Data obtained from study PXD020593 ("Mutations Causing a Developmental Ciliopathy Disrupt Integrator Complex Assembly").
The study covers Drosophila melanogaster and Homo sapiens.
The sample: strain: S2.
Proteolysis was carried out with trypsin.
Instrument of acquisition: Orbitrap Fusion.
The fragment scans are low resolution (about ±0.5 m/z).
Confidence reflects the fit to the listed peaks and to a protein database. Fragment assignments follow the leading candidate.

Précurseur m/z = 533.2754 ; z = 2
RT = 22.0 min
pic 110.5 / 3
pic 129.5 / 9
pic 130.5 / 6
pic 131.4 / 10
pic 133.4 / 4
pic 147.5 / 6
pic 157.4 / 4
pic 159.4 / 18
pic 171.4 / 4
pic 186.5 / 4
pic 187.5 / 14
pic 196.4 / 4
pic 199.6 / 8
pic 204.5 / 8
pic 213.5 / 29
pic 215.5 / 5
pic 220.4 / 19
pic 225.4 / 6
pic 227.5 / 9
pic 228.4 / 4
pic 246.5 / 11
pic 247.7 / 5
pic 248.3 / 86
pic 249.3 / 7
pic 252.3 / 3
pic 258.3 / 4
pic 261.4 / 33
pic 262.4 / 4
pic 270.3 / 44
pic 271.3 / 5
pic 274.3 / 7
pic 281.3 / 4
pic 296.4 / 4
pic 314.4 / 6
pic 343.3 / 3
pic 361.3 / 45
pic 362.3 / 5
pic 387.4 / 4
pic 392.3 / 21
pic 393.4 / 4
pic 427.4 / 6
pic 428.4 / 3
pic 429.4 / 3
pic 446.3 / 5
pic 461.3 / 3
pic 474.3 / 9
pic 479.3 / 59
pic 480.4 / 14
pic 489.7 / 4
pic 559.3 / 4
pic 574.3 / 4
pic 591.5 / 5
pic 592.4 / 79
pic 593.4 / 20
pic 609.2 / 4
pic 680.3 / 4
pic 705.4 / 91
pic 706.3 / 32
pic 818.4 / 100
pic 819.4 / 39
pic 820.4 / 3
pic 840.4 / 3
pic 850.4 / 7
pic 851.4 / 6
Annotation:
818.4 → y8
705.4 → y7
248.3 → b2
592.4 → y6
479.3 → y5
361.3 → b3
819.4 → y8 isotope
261.4 → y3
706.3 → y7 isotope
392.3 → y4
593.4 → y6 isotope
220.4 → a2
480.4 → y5 isotope
474.3 → b4
204.5 → y2
446.3 → a4
362.3 → b3 isotope
574.3 → y6-H2O
393.4 → y4 isotope
461.3 → y5-H2O
343.3 → b3-H2O
Call: SC(+57.02)LLLSMGGK
Posterior probability: 99%
Calculated monoisotopic mass: 1064.5358 Da
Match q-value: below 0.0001
Protein: Integrator complex subunit 11 (IntS11, Q9VAH9)
Residues: 18-27
Taxon: Drosophila melanogaster
Stretches of unproven order: S1-C2, G9-K10